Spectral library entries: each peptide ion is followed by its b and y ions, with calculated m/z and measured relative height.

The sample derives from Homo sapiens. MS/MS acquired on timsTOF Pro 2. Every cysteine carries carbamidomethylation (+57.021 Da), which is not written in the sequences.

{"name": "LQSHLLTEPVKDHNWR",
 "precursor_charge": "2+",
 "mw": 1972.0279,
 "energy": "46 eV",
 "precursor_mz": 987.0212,
 "m_z": [579.325,612.300,922.499,1281.633,1361.742],
 "y": [39,77,100,29,27],
 "ann": ["b5","y4","b8","y10","b12"]}

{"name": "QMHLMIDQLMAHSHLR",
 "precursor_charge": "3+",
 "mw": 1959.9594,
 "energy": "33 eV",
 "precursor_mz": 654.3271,
 "m_z": [426.219,604.304,641.290,656.814,720.390,726.366,782.908,869.401,964.515,1564.809],
 "y": [100,85,54,11,65,38,86,59,34,30],
 "ann": ["y7++","y10++","b5","b11++","y6","y12++","y13++","b7","y8","y13"]}

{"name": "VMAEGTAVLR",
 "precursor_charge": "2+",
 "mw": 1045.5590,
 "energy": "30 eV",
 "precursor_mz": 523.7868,
 "m_z": [387.271,559.356,616.378,745.420,816.457,872.455,947.498],
 "y": [38,45,82,81,100,57,58],
 "ann": ["y3","y5","y6","y7","y8","b9","y9"]}

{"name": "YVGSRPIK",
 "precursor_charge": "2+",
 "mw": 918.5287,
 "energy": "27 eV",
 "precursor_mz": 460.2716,
 "m_z": [263.139,320.160,563.294,657.404,756.473],
 "y": [38,29,36,100,19],
 "ann": ["b2","b3","b5","y6","y7"]}

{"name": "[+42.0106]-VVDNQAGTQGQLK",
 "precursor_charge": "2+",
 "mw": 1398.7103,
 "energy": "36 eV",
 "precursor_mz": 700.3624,
 "m_z": [573.336,674.383,731.405,1044.543,1258.639],
 "y": [58,82,100,46,58],
 "ann": ["y5","y6","y7","y10","y12"]}

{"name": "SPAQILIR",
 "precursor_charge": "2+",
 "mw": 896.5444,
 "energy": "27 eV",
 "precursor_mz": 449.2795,
 "m_z": [256.129,384.188,401.287,497.272,514.371,642.430,713.467,723.440,810.520],
 "y": [43,25,38,47,74,100,40,45,16],
 "ann": ["b3","b4","y3","b5","y4","y5","y6","b7","y7"]}

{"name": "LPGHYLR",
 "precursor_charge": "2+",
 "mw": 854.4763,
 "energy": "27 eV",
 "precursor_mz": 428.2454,
 "m_z": [288.203,451.266,568.288,588.325,645.347,681.372,742.399],
 "y": [41,54,46,32,35,100,50],
 "ann": ["y2","y3","b5","y4","y5","b6","y6"]}

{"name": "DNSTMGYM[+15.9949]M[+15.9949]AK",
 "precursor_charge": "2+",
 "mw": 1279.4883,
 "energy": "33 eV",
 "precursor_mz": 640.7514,
 "m_z": [230.077,418.157,512.221,675.284,732.305,863.346,964.394,1051.426],
 "y": [35,39,48,86,100,34,97,24],
 "ann": ["b2","b4","y4","y5","y6","y7","y8","y9"]}

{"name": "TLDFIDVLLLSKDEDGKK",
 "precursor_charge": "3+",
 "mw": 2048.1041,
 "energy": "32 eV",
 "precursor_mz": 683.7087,
 "m_z": [330.166,332.229,447.256,453.730,477.234,566.814,590.318,623.356,730.404,786.946,804.414,860.480,906.453,917.993,974.536,1019.537,1245.705],
 "y": [55,39,46,59,36,94,30,50,29,68,28,55,76,55,44,100,10],
 "ann": ["b3","y3","y4","y8++","b4","y10++","b5","y11++","y13++","y14++","b7","y15++","y8","y16++","y17++","y9","y11"]}

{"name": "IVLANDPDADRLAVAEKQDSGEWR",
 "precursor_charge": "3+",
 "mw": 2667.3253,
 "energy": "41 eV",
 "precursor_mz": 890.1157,
 "m_z": [397.281,511.324,567.762,626.351,682.862,749.321,877.380,880.440,915.958,960.513,1021.998,1024.495,1079.512,1134.517,1136.533,1172.052,1205.555,1228.594,1364.717],
 "y": [68,61,100,52,67,66,44,56,45,69,70,37,46,92,71,51,39,60,33],
 "ann": ["b4","b5","y9++","b6","b13++","y6","y7","y15++","y16++","b18++","y18++","b10","y19++","y9","y20++","y21++","y10","y22++","b13"]}

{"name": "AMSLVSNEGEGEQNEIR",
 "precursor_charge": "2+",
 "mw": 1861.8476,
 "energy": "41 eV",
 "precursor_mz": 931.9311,
 "m_z": [288.203,403.201,417.246,502.269,531.289,589.301,659.347,788.390,832.387,845.411,1018.451,1031.475,1160.518,1204.515,1274.561,1361.593,1460.661,1575.659],
 "y": [96,77,100,6,38,57,100,71,55,62,55,38,47,35,55,54,53,26],
 "ann": ["y2","b4","y3","b5","y4","b6","y5","y6","b8","y7","b10","y9","y10","b12","y11","y12","y13","b15"]}

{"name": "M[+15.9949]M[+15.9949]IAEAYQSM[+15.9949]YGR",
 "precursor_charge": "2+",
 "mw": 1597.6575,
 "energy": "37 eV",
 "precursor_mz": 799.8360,
 "m_z": [232.140,295.078,408.162,479.199,542.239,608.242,629.271,679.279,757.330,920.393,970.401,991.430,1057.433,1120.473,1191.510,1304.594,1367.532],
 "y": [37,67,47,50,33,100,35,59,40,33,33,46,18,45,48,53,91],
 "ann": ["y2","b2","b3","b4","y4","b5","y5","b6","y6","y7","b8","y8","b9","y9","y10","y11","b11"]}